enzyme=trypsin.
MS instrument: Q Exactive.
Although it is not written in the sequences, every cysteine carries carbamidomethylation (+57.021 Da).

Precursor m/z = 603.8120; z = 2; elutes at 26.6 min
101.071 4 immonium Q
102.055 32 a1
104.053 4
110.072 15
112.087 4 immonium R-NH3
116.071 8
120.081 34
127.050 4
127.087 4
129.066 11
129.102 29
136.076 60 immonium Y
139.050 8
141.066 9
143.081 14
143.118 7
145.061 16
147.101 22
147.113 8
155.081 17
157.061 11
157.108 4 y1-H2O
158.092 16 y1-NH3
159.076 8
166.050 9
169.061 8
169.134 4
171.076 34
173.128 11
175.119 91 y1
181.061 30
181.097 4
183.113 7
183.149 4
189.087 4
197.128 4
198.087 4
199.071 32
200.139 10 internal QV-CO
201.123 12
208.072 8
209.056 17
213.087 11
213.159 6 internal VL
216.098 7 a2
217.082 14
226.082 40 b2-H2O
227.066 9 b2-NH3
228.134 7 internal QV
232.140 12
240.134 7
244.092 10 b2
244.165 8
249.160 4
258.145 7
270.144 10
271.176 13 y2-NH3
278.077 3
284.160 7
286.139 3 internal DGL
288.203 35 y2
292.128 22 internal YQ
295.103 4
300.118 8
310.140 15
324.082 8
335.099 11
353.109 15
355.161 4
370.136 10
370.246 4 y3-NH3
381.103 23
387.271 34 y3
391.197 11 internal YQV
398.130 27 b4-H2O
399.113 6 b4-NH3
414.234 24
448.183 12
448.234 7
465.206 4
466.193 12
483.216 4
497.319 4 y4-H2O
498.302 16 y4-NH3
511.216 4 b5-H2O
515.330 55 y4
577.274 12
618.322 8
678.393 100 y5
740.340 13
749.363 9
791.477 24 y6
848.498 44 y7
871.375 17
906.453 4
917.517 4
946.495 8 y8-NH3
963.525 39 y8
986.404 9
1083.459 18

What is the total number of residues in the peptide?
10 amino acid residues.

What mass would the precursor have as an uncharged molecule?
Multiplying (m/z − 1.00728) by 2 gives a neutral mass of 1205.609 Da.

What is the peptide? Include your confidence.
{"ENDGLYQVLR": "firm, 99%"}

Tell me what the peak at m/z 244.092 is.
The peak at m/z 244.092 is the ion b2, which here means the first 2 residues (EN), charge 1+.